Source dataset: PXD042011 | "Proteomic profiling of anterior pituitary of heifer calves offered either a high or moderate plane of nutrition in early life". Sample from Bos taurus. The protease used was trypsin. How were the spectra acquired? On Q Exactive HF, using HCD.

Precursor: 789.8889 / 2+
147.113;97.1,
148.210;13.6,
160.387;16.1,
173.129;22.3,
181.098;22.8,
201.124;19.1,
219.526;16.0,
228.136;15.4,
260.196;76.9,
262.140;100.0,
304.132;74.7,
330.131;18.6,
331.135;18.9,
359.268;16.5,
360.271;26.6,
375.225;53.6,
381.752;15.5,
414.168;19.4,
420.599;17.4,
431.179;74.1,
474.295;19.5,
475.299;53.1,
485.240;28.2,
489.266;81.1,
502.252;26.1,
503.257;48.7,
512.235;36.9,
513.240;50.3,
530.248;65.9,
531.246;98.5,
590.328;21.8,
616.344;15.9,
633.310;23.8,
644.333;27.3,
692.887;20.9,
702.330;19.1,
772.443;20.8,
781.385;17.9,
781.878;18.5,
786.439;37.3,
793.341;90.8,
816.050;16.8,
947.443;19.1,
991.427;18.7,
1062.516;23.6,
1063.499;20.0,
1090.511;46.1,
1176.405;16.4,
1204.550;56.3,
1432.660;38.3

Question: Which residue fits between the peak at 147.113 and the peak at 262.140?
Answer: Difference 115.027, in line with aspartate (D) (residue mass 115.027).

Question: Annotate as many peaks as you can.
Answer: 147.113: y1 +K; 262.140: y2 +D; 375.225: y3 +L; 489.266: y4 +N; 786.439: y7 +PTV; 633.310: b5; 793.341: b6 +C[+57.0215]; 1090.511: b9 +PTV; 1204.550: b10 +N; 1432.660: b12 +LD; 1062.516: a9

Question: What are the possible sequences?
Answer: RNQSFC[+57.0215]PTVNLDK (99%)

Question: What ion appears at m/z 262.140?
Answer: Identity of m/z 262.140: y2 - the last 2 residues (DK), charge 1+.

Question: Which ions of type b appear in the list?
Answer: b5, b6, b9, b10 and b12.

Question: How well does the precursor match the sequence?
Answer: Calc. m/z 789.8883, error +0.8 ppm.